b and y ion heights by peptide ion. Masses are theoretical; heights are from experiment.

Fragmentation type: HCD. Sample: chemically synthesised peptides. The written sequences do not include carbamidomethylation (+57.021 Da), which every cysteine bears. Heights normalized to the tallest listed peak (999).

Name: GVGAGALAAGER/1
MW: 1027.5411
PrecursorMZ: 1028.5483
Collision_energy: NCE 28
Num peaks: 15
175.119 999 y(1)
304.162 41 y(2)
361.183 133 y(3)
413.214 114 b(6)
432.220 163 y(4)
503.257 162 y(5)
526.298 158 b(7)
597.336 261 b(8)
616.341 66 y(6)
668.373 212 b(9)
725.394 62 b(10)
744.400 57 y(8)
815.437 64 y(9)
854.437 196 b(11)
872.458 156 y(10)

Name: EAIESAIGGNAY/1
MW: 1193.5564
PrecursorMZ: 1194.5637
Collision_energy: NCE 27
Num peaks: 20
182.081 2 y(1)
201.087 42 b(2)
253.118 9 y(2)
314.171 109 b(3)
367.161 15 y(3)
424.183 19 y(4)
443.214 123 b(4)
481.204 86 y(5)
530.246 106 b(5)
594.288 449 y(6)
601.283 999 b(6)
665.325 138 y(7)
714.367 394 b(7)
752.357 112 y(8)
771.388 117 b(8)
828.410 80 b(9)
881.400 60 y(9)
942.453 98 b(10)
994.484 25 y(10)
1013.490 326 b(11)

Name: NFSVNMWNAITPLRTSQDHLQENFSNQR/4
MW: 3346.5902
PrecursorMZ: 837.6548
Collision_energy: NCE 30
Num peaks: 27
175.119 452 y(1)
262.119 999 b(2)
349.151 236 b(3)
504.252 116 y(4)
636.808 137 y(10)^2+
651.321 149 y(5)
724.358 156 y(18)^3+
765.364 306 y(6)
823.746 203 y(21)^3+
885.772 227 y(22)^3+
894.406 401 y(7)
929.452 152 y(23)^3+
930.441 266 y(15)^2+
967.467 148 y(24)^3+
1022.465 536 y(8)
1029.500 188 y(26)^3+
1035.509 466 y(17)^2+
1038.502 136 b(18)^2+
1078.523 167 y(27)^3+
1086.033 733 y(18)^2+
1135.549 290 y(9)
1142.575 583 y(19)^2+
1178.094 355 y(20)^2+
1227.603 208 b(21)^2+
1235.115 706 y(21)^2+
1272.608 294 y(10)
1328.155 422 y(22)^2+

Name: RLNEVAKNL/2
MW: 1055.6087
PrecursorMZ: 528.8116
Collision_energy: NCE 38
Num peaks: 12
132.102 73 y(1)
246.145 130 y(2)
270.192 31 b(2)
374.240 61 y(3)
384.235 51 b(3)
406.243 24 b(7)^2+
463.264 279 b(8)^2+
513.278 710 b(4)
612.346 537 b(5)
683.383 999 b(6)
811.478 730 b(7)
925.521 32 b(8)

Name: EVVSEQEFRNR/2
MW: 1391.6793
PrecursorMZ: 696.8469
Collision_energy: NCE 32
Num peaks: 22
175.119 455 y(1)
229.118 999 b(2)
289.162 169 y(2)
328.187 186 b(3)
415.219 34 b(4)
425.220 578 y(6)^2+
445.263 48 y(3)
489.741 74 y(7)^2+
533.257 209 y(8)^2+
544.261 60 b(5)
582.791 522 y(9)^2+
592.331 265 y(4)
632.326 603 y(10)^2+
672.320 37 b(6)
721.374 92 y(5)
801.362 50 b(7)
849.433 120 y(6)
978.475 87 y(7)
1065.507 255 y(8)
1104.532 212 b(9)
1164.576 117 y(9)
1218.575 231 b(10)

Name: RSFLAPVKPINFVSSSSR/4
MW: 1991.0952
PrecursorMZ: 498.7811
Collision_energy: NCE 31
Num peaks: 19
175.119 54 y(1)
349.183 32 y(3)
385.196 17 y(7)^2+
391.209 43 b(3)
436.215 85 y(4)
498.803 999 b(9)^2+
504.293 138 b(4)
523.247 604 y(5)
555.345 24 b(10)^2+
575.330 206 b(5)
611.333 28 y(11)^2+
612.367 103 b(11)^2+
622.315 67 y(6)
685.901 70 b(12)^2+
709.394 30 y(13)^2+
735.435 20 b(13)^2+
771.451 79 b(7)
899.546 39 b(8)
1093.564 30 y(10)

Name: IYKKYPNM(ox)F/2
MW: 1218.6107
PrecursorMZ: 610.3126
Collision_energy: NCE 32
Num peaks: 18
166.086 119 y(1)
277.155 304 b(2)
313.122 280 y(2)
405.250 56 b(3)
427.165 128 y(3)
454.255 36 b(7)^2+
472.239 404 y(7)^2+
524.217 999 y(4)
527.773 94 b(8)^2+
533.345 118 b(4)
553.771 711 y(8)^2+
687.281 415 y(5)
696.408 410 b(5)
793.461 59 b(6)
815.376 536 y(6)
907.504 85 b(7)
943.471 944 y(7)
1106.534 265 y(8)

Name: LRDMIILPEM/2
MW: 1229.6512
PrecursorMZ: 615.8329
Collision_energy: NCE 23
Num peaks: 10
150.058 37 y(1)
376.154 787 y(3)
428.260 32 b(7)^2+
476.786 36 b(8)^2+
489.238 159 y(4)
541.307 21 b(9)^2+
629.344 44 b(5)
742.428 222 b(6)
855.512 999 b(7)
1081.607 74 b(9)

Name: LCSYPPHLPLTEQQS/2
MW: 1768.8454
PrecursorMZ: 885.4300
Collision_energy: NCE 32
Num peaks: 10
234.108 438 y(2)
274.122 999 b(2)
361.154 532 b(3)
802.394 499 y(7)
855.382 328 b(7)
968.466 601 b(8)
1052.537 330 y(9)
1246.643 633 y(11)
1408.693 406 b(12)
1536.752 333 b(13)

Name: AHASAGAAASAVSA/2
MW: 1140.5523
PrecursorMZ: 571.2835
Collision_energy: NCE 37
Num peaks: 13
177.087 758 y(2)
209.103 448 b(2)
280.140 220 b(3)
283.638 168 b(7)^2+
319.156 507 b(8)^2+
354.675 287 b(9)^2+
398.191 200 b(10)^2+
495.231 203 b(6)
566.268 999 b(7)
637.305 849 b(8)
708.342 409 b(9)
795.374 404 b(10)
866.411 229 b(11)